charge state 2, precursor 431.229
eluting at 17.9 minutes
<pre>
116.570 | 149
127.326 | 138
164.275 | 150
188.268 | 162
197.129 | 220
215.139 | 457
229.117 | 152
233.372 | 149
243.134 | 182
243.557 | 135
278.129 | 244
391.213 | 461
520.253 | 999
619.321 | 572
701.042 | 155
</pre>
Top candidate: ELVEICR, very strong
Chemical formula: C36H64N10O12S | Cleavages seen: 4 of 6 | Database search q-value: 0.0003 | Order not shown by the fragments: E1-L2, C6-R7
Peak labels:
278.129,y2
391.213,y3
520.253,y4
619.321,y5
243.134,b2
215.139,a2
229.117,int. VE

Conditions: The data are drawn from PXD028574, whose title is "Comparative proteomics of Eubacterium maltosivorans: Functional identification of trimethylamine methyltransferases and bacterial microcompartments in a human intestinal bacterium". Species sampled: Eubacterium maltosivorans. Proteins were digested with trypsin. These are HCD spectra acquired on Orbitrap Exploris 480.